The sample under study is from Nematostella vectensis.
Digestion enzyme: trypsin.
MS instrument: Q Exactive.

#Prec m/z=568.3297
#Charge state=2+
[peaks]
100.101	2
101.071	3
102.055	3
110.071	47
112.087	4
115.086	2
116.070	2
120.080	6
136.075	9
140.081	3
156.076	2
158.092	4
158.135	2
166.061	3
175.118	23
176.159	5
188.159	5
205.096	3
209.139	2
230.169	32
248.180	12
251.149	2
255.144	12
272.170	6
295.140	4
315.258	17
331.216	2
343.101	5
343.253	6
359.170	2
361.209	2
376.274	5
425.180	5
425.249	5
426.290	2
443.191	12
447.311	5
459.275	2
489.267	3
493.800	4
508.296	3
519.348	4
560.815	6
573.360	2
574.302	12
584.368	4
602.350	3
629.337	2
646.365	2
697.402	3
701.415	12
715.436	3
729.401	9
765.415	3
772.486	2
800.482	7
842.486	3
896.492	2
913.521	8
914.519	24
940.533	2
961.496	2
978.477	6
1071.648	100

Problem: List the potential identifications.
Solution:
  [TMT6plex]-IM[Oxidation]FQVPR (0.99)

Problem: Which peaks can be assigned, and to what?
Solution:
cleaved tag: 230.169
y1: 175.118
a1: 315.258
y2-NH3: 255.144
b4-CH4SO: 701.415
y6-CH4SO: 729.401
b5-CH4SO: 800.482
b1: 343.253
imm(F): 120.080
y2: 272.170
y1-NH3: 158.092
imm(R-NH3): 112.087
imm(Q): 101.071
b4: 765.415
b3-CH4SO: 573.360
y5: 646.365
y5-NH3: 629.337
b2-CH4SO: 426.290

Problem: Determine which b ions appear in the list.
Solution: b1 and b4.

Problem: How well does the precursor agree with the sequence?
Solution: That is an error of +2.3 ppm, since the calculated m/z is 568.3284.

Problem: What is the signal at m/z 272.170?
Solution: The peak at m/z 272.170 is y2: the last 2 residues (PR), charge 1+.